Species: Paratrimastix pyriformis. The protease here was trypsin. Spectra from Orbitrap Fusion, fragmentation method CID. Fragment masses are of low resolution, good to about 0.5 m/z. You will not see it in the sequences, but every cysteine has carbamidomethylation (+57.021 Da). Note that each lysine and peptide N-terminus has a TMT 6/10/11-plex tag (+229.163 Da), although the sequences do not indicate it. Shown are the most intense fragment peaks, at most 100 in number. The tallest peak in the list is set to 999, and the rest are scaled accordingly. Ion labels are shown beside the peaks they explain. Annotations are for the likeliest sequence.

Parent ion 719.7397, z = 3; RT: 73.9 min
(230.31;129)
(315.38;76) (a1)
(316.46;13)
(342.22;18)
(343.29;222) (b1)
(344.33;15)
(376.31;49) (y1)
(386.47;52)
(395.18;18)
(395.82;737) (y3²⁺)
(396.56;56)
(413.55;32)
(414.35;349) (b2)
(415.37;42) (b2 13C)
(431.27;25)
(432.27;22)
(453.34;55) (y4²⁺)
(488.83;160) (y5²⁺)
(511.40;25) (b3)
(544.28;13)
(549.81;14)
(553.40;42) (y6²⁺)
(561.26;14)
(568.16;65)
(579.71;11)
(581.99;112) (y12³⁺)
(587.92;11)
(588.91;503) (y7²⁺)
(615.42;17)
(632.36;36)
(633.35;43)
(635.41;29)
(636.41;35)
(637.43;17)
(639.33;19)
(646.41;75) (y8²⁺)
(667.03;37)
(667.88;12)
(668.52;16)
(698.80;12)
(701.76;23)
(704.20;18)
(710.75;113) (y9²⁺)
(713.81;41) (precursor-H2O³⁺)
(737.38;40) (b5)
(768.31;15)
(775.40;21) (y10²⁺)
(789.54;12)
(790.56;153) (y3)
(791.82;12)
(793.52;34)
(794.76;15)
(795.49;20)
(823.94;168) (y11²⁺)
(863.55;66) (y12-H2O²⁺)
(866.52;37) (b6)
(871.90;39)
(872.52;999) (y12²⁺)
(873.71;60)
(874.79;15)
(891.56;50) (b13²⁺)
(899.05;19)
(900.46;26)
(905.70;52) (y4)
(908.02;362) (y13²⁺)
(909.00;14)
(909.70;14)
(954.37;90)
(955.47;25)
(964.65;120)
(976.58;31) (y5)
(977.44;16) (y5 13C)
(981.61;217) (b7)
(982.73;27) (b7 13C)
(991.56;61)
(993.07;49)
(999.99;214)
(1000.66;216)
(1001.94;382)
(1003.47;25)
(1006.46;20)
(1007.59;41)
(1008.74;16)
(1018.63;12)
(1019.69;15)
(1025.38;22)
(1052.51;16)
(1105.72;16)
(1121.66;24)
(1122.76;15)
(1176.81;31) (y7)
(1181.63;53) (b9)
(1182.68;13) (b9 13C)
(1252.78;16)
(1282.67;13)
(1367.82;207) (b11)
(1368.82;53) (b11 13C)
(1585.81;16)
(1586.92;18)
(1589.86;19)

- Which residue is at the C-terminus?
  Lysine, i.e. K.

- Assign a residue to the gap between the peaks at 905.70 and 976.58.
  Taking the difference yields 70.88, in agreement with alanine (A), residue mass 71.04.

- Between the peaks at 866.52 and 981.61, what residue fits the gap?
  The gap comes to 115.09. The residue that fits is aspartate (D), residue mass 115.03.

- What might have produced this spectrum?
  LAPPEEDAEADGKK
Confidence: confident, 99%

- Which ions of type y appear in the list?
  y1, y3, y4, y5, y6, y7, y8, y9, y10, y11, y12 and y13.